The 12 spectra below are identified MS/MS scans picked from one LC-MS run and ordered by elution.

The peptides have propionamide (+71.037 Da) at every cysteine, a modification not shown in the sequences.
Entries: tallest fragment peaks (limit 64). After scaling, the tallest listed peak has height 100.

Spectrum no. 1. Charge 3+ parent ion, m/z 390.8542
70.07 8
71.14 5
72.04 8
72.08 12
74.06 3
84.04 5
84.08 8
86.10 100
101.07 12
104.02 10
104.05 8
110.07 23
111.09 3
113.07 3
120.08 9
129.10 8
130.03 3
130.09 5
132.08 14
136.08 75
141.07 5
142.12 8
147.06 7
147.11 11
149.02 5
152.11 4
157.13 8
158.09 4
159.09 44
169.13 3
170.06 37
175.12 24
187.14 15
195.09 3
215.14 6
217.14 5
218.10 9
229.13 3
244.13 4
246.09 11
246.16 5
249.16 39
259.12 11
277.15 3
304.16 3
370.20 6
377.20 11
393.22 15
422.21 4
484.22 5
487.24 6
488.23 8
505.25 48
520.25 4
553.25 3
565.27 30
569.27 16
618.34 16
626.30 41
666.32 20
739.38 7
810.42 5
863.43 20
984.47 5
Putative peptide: WCAIGHQER
Conf.: very strong, 99%
Intensity explained: 34%
Observed mass: 1169.541 Da
Ions assigned: 175.12 (y1), 304.16 (y2), 569.27 (y4), 626.30 (y5), 739.38 (y6), 370.20 (y6++), 810.42 (y7), 984.47 (y8), 158.09 (y1-NH3), 484.22 (y8-NH3++), 84.04 (imm E-H2O), 86.10 (imm L/I), 101.07 (imm Q), 110.07 (imm H), 159.09 (imm W)

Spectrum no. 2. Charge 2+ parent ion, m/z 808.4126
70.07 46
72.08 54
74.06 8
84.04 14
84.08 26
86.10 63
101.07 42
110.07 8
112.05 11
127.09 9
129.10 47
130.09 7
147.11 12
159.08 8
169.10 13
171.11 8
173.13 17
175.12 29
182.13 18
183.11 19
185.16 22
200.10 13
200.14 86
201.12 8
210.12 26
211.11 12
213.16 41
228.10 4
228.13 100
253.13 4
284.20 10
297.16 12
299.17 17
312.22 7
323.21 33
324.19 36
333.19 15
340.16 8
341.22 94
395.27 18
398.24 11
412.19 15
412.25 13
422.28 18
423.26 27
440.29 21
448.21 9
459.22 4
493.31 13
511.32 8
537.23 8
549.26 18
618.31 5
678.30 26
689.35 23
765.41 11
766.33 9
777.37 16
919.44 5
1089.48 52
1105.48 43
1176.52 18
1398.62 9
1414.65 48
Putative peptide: QVLVAPGNAGTACSEK
Conf.: strong, 90%
Intensity explained: 67%
Observed mass: 1614.811 Da
Ions assigned: 147.11 (y1), 537.23 (y4), 766.33 (y7), 1105.48 (y11), 1176.52 (y12), 228.13 (b2), 341.22 (b3), 440.29 (b4), 511.32 (b5), 129.10 (y1-H2O), 130.09 (y1-NH3), 210.12 (b2-H2O), 211.11 (b2-NH3), 323.21 (b3-H2O), 324.19 (b3-NH3), 422.28 (b4-H2O), 423.26 (b4-NH3), 493.31 (b5-H2O), 101.07 (a1), 200.14 (a2), 159.08 (internal GT), 169.10 (internal AP), 171.11 (internal VA), 185.16 (internal VL-CO), 213.16 (internal VL), 284.20 (internal LVA), 340.16 (internal APGN), 70.07 (imm P), 72.08 (imm V), 74.06 (imm T), 84.04 (imm E-H2O), 84.08 (imm K-NH3), 86.10 (imm L/I)

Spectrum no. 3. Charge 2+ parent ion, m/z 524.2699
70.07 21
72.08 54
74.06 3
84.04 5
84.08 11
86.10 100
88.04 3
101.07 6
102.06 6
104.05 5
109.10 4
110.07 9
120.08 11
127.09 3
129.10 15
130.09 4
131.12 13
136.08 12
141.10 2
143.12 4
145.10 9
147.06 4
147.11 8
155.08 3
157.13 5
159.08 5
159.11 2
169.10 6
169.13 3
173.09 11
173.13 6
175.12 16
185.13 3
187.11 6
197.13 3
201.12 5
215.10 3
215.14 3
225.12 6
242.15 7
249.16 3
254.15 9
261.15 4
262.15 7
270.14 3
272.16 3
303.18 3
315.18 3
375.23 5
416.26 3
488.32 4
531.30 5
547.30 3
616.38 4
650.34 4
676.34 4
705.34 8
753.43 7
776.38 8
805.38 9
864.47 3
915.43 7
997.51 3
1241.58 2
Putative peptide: ASLACGPMVK
Conf.: very strong, 99%
Intensity explained: 54%
Observed mass: 1046.525 Da
Ions assigned: 147.11 (y1), 531.30 (y5), 705.34 (y6), 776.38 (y7), 159.08 (b2), 272.16 (b3), 129.10 (y1-H2O), 130.09 (y1-NH3), 254.15 (b3-H2O), 127.09 (internal GP-CO), 155.08 (internal GP), 157.13 (internal LA-CO), 173.13 (internal SL-CO), 185.13 (internal LA), 201.12 (internal SL), 70.07 (imm P), 72.08 (imm V), 84.08 (imm K-NH3), 86.10 (imm L/I), 104.05 (imm M)

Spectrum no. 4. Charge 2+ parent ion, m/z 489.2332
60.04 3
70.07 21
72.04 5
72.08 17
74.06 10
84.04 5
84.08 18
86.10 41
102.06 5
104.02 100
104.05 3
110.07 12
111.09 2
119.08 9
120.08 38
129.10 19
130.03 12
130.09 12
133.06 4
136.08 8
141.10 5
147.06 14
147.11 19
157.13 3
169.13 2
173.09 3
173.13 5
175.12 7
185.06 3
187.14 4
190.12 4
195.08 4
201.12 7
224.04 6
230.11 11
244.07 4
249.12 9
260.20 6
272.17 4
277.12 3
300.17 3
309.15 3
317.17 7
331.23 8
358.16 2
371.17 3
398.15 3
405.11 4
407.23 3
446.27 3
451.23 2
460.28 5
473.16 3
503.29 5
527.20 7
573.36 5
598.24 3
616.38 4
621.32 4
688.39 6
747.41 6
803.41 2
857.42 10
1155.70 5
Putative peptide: CDDLEALK
Conf.: very strong, 99%
Intensity explained: 30%
Observed mass: 976.452 Da
Ions assigned: 147.11 (y1), 260.20 (y2), 331.23 (y3), 460.28 (y4), 573.36 (y5), 688.39 (y6), 803.41 (y7), 405.11 (b3), 129.10 (y1-H2O), 130.09 (y1-NH3), 147.06 (a1), 358.16 (internal DLE), 84.04 (imm E-H2O), 84.08 (imm K-NH3), 86.10 (imm L/I), 102.06 (imm E)

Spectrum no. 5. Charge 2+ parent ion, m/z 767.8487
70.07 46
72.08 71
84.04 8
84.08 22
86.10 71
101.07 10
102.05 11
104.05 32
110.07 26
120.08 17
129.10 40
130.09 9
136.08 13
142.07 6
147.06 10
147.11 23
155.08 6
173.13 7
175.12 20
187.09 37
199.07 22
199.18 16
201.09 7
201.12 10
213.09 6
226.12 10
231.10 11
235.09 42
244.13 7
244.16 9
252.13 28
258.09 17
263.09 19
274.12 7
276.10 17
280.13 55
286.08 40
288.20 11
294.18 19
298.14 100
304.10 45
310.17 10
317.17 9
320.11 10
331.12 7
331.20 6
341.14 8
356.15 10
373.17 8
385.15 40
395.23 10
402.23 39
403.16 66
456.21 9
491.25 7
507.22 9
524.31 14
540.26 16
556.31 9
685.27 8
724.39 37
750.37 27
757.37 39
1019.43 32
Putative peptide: ECVLPGGETAGDMGK
Conf.: strong, 90%
Intensity explained: 42%
Observed mass: 1533.683 Da
Ions assigned: 147.11 (y1), 507.22 (y5), 1019.43 (y11), 304.10 (b2), 403.16 (b3), 129.10 (y1-H2O), 130.09 (y1-NH3), 286.08 (b2-H2O), 385.15 (b3-H2O), 102.05 (a1), 276.10 (a2), 341.14 (internal PGGE), 70.07 (imm P), 72.08 (imm V), 84.04 (imm E-H2O), 84.08 (imm K-NH3), 86.10 (imm L/I), 104.05 (imm M)

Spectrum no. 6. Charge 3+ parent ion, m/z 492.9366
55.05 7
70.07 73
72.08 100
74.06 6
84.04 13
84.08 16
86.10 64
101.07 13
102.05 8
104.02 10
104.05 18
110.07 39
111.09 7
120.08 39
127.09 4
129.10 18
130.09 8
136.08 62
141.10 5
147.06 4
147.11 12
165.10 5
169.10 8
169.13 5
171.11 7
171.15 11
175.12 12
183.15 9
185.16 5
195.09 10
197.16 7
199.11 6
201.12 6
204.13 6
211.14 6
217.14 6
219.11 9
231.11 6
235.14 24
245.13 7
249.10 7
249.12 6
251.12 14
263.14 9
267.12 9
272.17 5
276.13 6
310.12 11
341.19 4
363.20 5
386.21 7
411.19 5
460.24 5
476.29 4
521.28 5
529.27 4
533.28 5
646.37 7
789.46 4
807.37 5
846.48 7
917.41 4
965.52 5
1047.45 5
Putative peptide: APLPPPAPSQFQAR
Conf.: strong, 90%
Intensity explained: 29%
Observed mass: 1475.788 Da
Ions assigned: 175.12 (y1), 521.28 (y4), 169.10 (b2), 476.29 (b5), 141.10 (a2), 363.20 (internal PPPA), 70.07 (imm P), 84.04 (imm Q-NH3), 86.10 (imm L/I), 101.07 (imm Q), 120.08 (imm F)

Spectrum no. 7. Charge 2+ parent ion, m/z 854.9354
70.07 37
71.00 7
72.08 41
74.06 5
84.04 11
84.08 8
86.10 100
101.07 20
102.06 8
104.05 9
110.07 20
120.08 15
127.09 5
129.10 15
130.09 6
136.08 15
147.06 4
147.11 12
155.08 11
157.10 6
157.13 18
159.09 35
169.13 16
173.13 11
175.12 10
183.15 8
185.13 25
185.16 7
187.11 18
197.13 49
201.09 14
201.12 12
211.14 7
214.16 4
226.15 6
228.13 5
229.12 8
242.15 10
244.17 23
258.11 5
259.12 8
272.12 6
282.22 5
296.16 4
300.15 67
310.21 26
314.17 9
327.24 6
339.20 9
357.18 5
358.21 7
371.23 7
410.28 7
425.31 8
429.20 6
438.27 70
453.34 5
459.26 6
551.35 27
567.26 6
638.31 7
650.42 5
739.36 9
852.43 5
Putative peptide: ALDVGSGSGILTACFAR
Conf.: strong, 90%
Intensity explained: 32%
Observed mass: 1707.856 Da
Ions assigned: 175.12 (y1), 638.31 (y5), 739.36 (y6), 185.13 (b2), 300.15 (b3), 157.13 (a2), 272.12 (internal DVG), 371.23 (internal SGIL), 72.08 (imm V), 74.06 (imm T), 86.10 (imm L/I), 120.08 (imm F)

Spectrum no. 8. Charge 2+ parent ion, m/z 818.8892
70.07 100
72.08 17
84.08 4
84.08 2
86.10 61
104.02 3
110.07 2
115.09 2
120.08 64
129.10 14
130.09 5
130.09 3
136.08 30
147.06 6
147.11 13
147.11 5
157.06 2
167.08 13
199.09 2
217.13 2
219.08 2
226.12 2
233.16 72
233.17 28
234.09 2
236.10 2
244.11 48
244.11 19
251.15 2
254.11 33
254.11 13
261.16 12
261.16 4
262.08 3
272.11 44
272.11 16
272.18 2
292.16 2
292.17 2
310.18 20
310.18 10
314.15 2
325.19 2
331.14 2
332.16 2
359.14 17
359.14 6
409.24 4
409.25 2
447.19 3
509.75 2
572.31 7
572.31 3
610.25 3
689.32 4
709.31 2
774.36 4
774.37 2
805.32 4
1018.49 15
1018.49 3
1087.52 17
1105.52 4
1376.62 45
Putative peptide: FIPCSPFSDYVYK
Conf.: very strong, 99%
Intensity explained: 58%
Observed mass: 1635.764 Da
Ions assigned: 147.11 (y1), 310.18 (y2), 409.25 (y3), 572.31 (y4), 774.37 (y6), 1018.49 (y8), 509.75 (y8++), 1105.52 (y9), 1376.62 (y11), 261.16 (b2), 129.10 (y1-H2O), 130.09 (y1-NH3), 292.17 (y2-H2O), 1087.52 (y9-H2O), 233.17 (a2), 234.09 (internal CS-CO), 244.11 (internal PC-CO), 262.08 (internal CS), 272.11 (internal PC), 314.15 (internal SPF-H2O), 332.16 (internal SPF), 359.14 (internal PCS), 447.19 (internal PFSD), 610.25 (internal PFSDY), 70.07 (imm P), 72.08 (imm V), 84.08 (imm K-NH3), 86.10 (imm L/I), 120.08 (imm F), 136.08 (imm Y)

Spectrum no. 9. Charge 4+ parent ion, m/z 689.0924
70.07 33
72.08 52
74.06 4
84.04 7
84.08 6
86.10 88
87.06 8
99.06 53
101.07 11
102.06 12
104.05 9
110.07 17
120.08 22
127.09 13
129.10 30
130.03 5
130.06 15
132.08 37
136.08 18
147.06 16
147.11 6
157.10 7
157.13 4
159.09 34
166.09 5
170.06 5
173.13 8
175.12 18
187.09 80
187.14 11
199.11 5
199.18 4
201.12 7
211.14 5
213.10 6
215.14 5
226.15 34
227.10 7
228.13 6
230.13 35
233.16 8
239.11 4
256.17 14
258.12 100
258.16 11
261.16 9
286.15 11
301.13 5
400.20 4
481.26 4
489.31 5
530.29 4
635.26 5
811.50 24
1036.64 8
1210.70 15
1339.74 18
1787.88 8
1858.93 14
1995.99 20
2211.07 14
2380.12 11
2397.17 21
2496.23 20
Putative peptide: AWVWNTHADFADECPKPELLAIR
Conf.: very strong, 98%
Intensity explained: 62%
Observed mass: 2752.340 Da
Ions assigned: 175.12 (y1), 811.50 (y7), 1036.64 (y9), 1210.70 (y10), 1339.74 (y11), 1787.88 (y15), 1858.93 (y16), 1995.99 (y17), 2211.07 (y19), 2397.17 (y20), 2496.23 (y21), 258.12 (b2), 2380.12 (y20-NH3), 230.13 (a2), 199.11 (internal PE-CO), 226.15 (internal PK), 227.10 (internal PE), 239.11 (internal TH), 258.16 (internal WV-CO), 286.15 (internal WV), 301.13 (internal WN), 400.20 (internal VWN), 70.07 (imm P), 72.08 (imm V), 74.06 (imm T), 84.04 (imm E-H2O), 84.08 (imm K-NH3), 86.10 (imm L/I), 87.06 (imm N), 102.06 (imm E), 110.07 (imm H), 120.08 (imm F), 159.09 (imm W)

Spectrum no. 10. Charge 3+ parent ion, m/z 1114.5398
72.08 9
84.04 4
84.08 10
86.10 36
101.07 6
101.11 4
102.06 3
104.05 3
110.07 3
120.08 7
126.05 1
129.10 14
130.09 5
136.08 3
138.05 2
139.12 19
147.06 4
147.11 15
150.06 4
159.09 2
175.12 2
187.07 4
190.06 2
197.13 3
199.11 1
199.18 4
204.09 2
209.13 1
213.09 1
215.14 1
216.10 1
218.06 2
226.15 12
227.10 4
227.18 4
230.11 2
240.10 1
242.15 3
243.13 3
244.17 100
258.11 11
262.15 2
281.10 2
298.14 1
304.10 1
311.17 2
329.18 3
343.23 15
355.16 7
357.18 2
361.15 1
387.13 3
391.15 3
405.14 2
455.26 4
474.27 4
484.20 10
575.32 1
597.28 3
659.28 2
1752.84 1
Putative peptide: GEAVDEGEIAENLPEQEILIQSVCETMVPK
Conf.: strong, 90%
Intensity explained: 82%
Observed mass: 3340.598 Da
Ions assigned: 147.11 (y1), 244.17 (y2), 343.23 (y3), 474.27 (y4), 575.32 (y5), 187.07 (b2), 258.11 (b3), 357.18 (b4), 129.10 (y1-H2O), 130.09 (y1-NH3), 226.15 (y2-H2O), 240.10 (b3-H2O), 230.11 (a3), 329.18 (a4), 197.13 (internal VP), 199.11 (internal PE-CO), 199.18 (internal IL-CO), 215.14 (internal EI-CO), 216.10 (internal QS), 227.10 (internal PE), 227.18 (internal IL), 242.15 (internal IQ), 243.13 (internal EI), 304.10 (internal CE), 355.16 (internal PEQ), 361.15 (internal SVC), 387.13 (internal CET-H2O), 405.14 (internal CET), 484.20 (internal PEQE), 597.28 (internal PEQEI), 72.08 (imm V), 84.04 (imm E-H2O), 84.08 (imm K-NH3), 86.10 (imm L/I), 101.07 (imm Q), 101.11 (imm K), 102.06 (imm E), 104.05 (imm M)

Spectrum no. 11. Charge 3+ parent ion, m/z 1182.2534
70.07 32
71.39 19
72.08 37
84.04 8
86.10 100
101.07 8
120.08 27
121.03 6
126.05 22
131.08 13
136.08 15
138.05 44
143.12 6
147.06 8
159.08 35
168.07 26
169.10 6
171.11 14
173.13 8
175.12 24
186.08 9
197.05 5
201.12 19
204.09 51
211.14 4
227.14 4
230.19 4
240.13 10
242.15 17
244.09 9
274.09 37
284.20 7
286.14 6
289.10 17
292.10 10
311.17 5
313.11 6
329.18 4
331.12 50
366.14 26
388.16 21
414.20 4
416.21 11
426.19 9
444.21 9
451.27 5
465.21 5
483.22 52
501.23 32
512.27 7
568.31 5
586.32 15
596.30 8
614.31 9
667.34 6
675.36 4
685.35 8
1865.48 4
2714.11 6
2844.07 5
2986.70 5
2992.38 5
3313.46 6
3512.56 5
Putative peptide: SAGDLGIAVCNVPAASVEETADSTLCHILNLYR
Conf.: strong, 90%
Intensity explained: 60%
Observed mass: 3543.738 Da
Ions assigned: 175.12 (y1), 451.27 (y3), 159.08 (b2), 331.12 (b4), 444.21 (b5), 501.23 (b6), 614.31 (b7), 685.35 (b8), 313.11 (b4-H2O), 426.19 (b5-H2O), 483.22 (b6-H2O), 596.30 (b7-H2O), 667.34 (b8-H2O), 131.08 (a2), 416.21 (a5), 586.32 (a7), 143.12 (internal LG-CO), 169.10 (internal PA), 171.11 (internal LG), 240.13 (internal PAA), 242.15 (internal GIA), 244.09 (internal AGD), 284.20 (internal LGI), 286.14 (internal GDL), 289.10 (internal CN), 311.17 (internal NVP), 329.18 (internal AASV), 388.16 (internal VCN), 70.07 (imm P), 72.08 (imm V), 84.04 (imm E-H2O), 86.10 (imm L/I), 136.08 (imm Y)

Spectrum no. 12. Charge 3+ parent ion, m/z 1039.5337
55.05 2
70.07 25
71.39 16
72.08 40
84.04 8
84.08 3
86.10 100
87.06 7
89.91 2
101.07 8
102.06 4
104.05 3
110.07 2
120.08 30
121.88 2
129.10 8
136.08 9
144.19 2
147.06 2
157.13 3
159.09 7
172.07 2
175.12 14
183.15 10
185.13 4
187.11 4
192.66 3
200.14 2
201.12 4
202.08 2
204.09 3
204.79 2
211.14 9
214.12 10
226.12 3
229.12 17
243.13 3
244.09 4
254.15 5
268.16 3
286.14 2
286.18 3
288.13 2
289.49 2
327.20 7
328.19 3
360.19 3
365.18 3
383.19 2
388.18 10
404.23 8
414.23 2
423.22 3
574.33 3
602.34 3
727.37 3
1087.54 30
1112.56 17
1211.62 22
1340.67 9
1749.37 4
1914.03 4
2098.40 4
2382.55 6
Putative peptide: VSNSPSQAIEVVELASAFSLPICEGLTQR
Conf.: strong, 90%
Intensity explained: 67%
Observed mass: 3115.579 Da
Ions assigned: 175.12 (y1), 404.23 (y3), 574.33 (y5), 187.11 (b2), 388.18 (b4), 1112.56 (b11), 1211.62 (b12), 1340.67 (b13), 157.13 (internal AI-CO), 183.15 (internal LP-CO), 185.13 (internal AI), 201.12 (internal SL), 202.08 (internal SN), 211.14 (internal LP), 229.12 (internal EV), 243.13 (internal IE), 328.19 (internal EVV), 70.07 (imm P), 72.08 (imm V), 84.04 (imm E-H2O), 86.10 (imm L/I), 87.06 (imm N), 101.07 (imm Q), 102.06 (imm E), 120.08 (imm F)

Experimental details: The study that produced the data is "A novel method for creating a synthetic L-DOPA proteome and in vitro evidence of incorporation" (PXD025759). Sample from Homo sapiens. Sample conditions: strain: SH-SY5Y; material: cell lysate tryptic digest (pooled, untreated cells); treatment: none (unconverted control digest); dose: none. The proteins were cleaved with trypsin. MS/MS acquired on Q Exactive.